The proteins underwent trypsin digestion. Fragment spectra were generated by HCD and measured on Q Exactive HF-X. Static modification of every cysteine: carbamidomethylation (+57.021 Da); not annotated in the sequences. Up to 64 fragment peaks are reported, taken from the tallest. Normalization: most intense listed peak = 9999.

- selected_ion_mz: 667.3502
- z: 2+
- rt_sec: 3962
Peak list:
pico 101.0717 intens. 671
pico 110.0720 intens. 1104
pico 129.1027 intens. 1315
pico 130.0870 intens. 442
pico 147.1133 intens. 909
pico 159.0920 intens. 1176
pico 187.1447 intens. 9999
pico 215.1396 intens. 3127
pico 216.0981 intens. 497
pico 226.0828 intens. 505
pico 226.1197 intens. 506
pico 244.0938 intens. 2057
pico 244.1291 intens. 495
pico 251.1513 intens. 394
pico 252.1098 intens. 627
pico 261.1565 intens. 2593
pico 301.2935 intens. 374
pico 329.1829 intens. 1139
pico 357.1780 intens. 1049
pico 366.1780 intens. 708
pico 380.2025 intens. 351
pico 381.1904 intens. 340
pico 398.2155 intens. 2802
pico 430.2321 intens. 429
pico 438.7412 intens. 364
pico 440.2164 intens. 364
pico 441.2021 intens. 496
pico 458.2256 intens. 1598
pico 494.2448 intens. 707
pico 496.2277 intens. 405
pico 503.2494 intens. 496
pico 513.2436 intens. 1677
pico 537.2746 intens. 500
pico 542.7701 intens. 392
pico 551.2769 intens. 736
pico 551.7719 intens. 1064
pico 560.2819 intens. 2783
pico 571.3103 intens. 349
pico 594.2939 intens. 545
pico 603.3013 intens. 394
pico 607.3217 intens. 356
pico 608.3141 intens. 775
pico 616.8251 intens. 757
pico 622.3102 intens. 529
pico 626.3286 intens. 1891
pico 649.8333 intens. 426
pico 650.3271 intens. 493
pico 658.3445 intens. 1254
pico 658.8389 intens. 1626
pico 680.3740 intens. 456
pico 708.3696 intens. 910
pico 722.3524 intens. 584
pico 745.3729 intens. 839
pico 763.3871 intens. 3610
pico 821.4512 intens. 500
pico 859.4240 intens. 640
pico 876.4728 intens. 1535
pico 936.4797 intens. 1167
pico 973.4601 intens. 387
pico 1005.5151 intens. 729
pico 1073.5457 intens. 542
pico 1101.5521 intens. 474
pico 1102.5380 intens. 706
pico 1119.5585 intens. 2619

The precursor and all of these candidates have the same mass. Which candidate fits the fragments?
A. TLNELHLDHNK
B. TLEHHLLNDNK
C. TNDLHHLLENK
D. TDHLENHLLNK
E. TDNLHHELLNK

Result: A, TLNELHLDHNK. Ion types: b and y; matched: 22 for A, 10 for B, 7 for C, 6 for D and 6 for E.

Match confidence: 99%
Explained peaks: y_1 = 147.1133, y_2 = 261.1565, y_3 = 398.2155, y_4 = 513.2436, y_5 = 626.3286, y_6 = 763.3871, y_7 = 876.4728, y_7²⁺ = 438.7412, y_8 = 1005.5151, y_9 = 1119.5585, y_9²⁺ = 560.2819, y_10²⁺ = 616.8251, b_2 = 215.1396, b_3 = 329.1829, b_4 = 458.2256, b_5 = 571.3103, b_6 = 708.3696, b_7 = 821.4512, b_8 = 936.4797, b_9 = 1073.5457, b_9²⁺ = 537.2746, b_10²⁺ = 594.2939, y_1-H2O = 129.1027, y_1-NH3 = 130.0870, y_2-NH3 = 244.1291, y_3-H2O = 380.2025, y_3-NH3 = 381.1904, y_5-H2O = 608.3141, y_6-H2O = 745.3729, y_9-H2O = 1101.5521, y_9-NH3 = 1102.5380, y_9-H2O²⁺ = 551.2769, y_9-NH3²⁺ = 551.7719, b_4-H2O = 440.2164, b_4-NH3 = 441.2021, a_2 = 187.1447, a_4 = 430.2321, a_6 = 680.3740, parent-H2O²⁺ = 658.3445, parent-NH3²⁺ = 658.8389, int. NE-CO = 216.0981, int. NE-H2O = 226.0828, int. NE = 244.0938, int. LH = 251.1513, int. HN = 252.1098, int. LNE = 357.1780, int. HLD = 366.1780, immonium H = 110.0720